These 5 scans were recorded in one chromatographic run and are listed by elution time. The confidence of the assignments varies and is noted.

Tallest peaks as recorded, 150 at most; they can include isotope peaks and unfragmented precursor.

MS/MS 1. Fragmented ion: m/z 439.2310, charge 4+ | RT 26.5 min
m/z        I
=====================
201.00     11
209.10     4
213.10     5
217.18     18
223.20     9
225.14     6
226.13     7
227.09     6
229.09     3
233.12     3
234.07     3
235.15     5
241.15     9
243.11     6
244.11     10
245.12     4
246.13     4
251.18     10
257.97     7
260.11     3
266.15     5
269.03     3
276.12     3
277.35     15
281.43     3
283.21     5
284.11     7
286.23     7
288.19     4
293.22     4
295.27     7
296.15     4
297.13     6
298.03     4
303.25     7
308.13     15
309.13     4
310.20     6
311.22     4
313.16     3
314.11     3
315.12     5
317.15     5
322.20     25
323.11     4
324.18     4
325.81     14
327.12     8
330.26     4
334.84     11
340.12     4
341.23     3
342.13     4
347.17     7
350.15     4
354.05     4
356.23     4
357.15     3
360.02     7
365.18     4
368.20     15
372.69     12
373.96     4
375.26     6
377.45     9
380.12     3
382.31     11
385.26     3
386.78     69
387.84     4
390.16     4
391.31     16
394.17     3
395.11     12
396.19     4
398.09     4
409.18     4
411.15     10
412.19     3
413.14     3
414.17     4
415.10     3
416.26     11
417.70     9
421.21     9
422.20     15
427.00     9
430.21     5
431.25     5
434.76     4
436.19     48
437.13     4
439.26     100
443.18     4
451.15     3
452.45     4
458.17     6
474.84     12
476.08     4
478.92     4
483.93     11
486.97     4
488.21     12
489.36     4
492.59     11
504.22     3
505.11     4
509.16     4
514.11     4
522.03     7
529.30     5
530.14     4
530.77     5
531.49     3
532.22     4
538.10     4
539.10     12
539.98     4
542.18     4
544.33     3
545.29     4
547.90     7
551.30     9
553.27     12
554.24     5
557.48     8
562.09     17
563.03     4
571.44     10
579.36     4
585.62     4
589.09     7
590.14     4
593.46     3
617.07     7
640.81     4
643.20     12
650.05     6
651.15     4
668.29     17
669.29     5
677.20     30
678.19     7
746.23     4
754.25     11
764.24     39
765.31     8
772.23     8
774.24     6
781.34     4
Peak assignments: 303.25 y2, 360.02 b3, 416.26 y3, 483.93 y8(2+), 488.21 b5, 489.36 b5 isotope, 547.90 y9(2+), 553.27 y4, 554.24 y4 isotope, 589.09 b6, 668.29 y5
Leading candidate: MIDGATAQNALN(+0.98)HIKR (98%)

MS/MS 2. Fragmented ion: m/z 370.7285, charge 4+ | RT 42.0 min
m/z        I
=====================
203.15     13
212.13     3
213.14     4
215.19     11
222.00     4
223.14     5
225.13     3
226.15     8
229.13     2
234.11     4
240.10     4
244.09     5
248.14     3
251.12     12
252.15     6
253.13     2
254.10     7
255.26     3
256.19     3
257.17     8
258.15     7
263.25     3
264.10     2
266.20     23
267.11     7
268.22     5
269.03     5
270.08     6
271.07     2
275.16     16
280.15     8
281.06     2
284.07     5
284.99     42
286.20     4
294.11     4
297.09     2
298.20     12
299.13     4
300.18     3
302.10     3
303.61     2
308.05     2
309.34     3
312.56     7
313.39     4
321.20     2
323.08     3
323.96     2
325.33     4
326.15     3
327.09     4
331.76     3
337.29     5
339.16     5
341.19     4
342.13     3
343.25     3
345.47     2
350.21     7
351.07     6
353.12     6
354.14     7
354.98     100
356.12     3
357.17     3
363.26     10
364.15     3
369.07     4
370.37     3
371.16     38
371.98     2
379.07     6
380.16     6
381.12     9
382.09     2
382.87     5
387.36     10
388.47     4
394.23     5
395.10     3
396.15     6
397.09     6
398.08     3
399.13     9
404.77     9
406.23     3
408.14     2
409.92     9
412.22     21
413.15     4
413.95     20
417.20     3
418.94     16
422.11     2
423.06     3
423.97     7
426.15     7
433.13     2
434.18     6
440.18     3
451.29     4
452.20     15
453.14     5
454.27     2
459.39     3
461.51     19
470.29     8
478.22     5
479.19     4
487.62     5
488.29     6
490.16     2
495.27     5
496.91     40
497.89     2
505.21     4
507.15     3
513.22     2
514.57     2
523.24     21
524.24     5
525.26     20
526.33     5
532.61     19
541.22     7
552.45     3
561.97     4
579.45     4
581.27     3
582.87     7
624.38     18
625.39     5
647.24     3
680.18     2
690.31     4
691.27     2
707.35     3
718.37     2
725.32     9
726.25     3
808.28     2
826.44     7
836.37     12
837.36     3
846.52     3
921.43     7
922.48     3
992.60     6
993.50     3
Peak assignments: nothing assigned
Leading candidate: unknown

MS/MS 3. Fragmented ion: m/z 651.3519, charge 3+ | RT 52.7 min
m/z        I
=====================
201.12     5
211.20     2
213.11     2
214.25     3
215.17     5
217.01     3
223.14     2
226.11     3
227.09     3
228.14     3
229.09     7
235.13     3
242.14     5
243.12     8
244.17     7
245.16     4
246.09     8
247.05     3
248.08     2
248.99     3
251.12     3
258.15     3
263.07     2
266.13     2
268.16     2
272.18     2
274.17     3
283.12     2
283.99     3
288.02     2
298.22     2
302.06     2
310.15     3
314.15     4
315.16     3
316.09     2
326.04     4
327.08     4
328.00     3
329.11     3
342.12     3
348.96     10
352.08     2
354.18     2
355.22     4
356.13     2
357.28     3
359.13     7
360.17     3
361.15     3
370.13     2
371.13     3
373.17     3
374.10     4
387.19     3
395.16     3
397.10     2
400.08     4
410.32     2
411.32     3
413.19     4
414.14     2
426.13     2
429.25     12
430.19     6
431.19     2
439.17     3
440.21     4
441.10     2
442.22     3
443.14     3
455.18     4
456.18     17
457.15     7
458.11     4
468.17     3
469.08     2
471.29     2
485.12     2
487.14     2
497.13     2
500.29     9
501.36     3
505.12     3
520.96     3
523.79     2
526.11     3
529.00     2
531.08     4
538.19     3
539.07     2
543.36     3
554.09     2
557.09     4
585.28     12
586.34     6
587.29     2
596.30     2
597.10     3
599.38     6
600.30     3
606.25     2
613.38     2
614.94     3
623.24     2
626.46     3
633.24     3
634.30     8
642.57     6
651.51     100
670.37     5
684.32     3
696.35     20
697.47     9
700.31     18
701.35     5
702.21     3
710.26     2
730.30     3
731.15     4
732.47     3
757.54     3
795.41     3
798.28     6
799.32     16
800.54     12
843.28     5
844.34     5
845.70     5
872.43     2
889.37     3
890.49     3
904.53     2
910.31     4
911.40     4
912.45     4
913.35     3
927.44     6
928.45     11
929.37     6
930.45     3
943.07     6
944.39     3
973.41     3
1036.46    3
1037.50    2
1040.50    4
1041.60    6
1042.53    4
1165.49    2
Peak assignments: 288.02 y2, 314.15 b3, 359.13 y3, 429.25 b4, 456.18 y4 or b9(2+), 500.29 b5, 501.36 b5 isotope, 557.09 b6, 585.28 y5, 586.34 y5 isotope, 670.37 b7, 684.32 b13(2+), 700.31 y6, 701.35 y6 isotope, 798.28 b8, 799.32 y7, 928.45 y8, 929.37 y8 isotope, 1041.60 y9, 1042.53 y9 isotope
Leading candidate: ALEDAGIQIIQ(+0.98)VDEPALR (80%) or ALEDAGIQ(+0.98)IIQVDEPALR (10%)
The site of the modification is ambiguous.

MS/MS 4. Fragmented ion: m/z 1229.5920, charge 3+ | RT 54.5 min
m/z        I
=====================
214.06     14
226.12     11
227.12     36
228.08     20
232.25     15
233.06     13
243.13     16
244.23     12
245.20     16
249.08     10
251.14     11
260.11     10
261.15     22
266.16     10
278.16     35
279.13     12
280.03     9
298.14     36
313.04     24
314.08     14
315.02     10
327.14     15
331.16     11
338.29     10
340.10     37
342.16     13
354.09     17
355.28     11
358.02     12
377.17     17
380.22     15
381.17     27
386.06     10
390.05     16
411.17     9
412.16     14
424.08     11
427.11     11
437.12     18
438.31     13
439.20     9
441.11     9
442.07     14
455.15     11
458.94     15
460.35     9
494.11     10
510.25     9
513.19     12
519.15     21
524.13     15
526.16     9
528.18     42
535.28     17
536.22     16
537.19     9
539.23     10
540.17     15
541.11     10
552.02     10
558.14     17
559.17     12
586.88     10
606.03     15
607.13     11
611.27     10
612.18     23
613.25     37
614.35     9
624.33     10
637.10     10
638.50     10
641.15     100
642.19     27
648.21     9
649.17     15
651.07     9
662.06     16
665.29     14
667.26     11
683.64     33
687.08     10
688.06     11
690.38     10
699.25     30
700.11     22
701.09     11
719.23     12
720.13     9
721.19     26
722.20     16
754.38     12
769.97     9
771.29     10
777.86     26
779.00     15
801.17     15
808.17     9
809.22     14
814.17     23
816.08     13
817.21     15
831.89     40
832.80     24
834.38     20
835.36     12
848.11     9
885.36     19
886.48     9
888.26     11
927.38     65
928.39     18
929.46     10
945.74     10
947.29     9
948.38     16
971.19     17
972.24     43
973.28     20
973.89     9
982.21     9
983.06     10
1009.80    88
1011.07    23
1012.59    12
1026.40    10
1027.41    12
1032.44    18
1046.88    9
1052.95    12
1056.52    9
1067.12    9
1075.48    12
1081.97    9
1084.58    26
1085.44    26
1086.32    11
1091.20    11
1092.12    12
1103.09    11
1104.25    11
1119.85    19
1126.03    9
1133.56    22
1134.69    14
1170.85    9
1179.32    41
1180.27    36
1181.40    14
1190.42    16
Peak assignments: 278.16 y4(2+), 342.16 b3, 381.17 b4-H2O, 427.11 y3, 528.18 b5, 612.18 y5, 613.25 a6, 641.15 y17(3+) or b6, 699.25 y6, 831.89 y15(2+), 885.36 b8, 886.48 b8 isotope, 927.38 y8, 928.39 y8 isotope, 1012.59 b18(2+), 1026.40 y9, 1032.44 b9, 1133.56 b10
Leading candidate: ARNGEIPFFTGIDSPYEEPEAPELVLDSGQHDR at M+1 (99%)

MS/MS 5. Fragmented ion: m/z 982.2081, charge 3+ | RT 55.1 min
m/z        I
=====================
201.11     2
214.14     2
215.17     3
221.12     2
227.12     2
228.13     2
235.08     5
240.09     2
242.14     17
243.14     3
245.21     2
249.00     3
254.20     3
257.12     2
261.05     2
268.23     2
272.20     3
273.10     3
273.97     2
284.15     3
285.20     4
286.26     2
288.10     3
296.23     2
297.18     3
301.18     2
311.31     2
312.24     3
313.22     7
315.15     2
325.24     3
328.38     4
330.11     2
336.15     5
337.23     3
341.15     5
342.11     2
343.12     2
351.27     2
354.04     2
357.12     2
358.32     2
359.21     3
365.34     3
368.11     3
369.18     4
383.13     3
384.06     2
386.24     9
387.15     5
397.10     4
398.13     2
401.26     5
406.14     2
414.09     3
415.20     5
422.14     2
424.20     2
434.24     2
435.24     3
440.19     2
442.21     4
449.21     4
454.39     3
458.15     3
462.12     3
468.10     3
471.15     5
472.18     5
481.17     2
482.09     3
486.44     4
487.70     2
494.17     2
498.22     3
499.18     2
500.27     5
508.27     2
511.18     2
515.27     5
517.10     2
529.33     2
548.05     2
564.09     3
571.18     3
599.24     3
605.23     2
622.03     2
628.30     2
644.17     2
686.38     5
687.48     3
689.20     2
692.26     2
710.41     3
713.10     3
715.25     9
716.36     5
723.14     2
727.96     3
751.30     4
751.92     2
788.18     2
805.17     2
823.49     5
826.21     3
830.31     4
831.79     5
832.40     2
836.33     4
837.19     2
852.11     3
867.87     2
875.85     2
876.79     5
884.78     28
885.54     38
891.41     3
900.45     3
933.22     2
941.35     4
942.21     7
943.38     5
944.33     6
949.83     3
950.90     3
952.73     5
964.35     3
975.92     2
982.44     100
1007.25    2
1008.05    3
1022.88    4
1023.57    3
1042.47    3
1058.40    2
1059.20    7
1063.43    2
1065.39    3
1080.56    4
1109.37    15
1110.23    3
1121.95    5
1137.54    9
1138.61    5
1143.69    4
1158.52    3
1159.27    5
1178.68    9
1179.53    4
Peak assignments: 215.17 b2, 288.10 y2, 313.22 b3-NH3, 330.11 b3, 369.18 b4-H2O, 401.26 y3, 599.24 y5, 686.38 y6, 823.49 y7, 836.33 y15(2+), 884.78 y16(2+), 900.45 b9, 952.73 y8, 1080.56 y9, 1109.37 y20(2+)
Leading candidate: LTN(+0.98)GIEVTAYIPGIGHNLQEHSVVLIR (35%) or LTNGIEVTAYIPGIGHN(+0.98)LQEHSVVLIR (25%) or LTNGIEVTAYIPGIGHNLQEHSVVLIR at M+1 (10%)

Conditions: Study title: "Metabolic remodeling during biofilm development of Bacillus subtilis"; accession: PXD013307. Organism of origin: Bacillus subtilis subsp. subtilis NCIB 3610 = ATCC 6051 = DSM 10. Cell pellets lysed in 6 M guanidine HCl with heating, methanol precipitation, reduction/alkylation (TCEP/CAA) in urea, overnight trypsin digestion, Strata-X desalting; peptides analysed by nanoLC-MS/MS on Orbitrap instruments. Recorded for this sample: strain: NCIB 3610; material: pellicle biofilm cells; time: 28 h. Enzyme: trypsin. Ion dissociation was performed by HCD. Fragment tolerance: 0.5 m/z.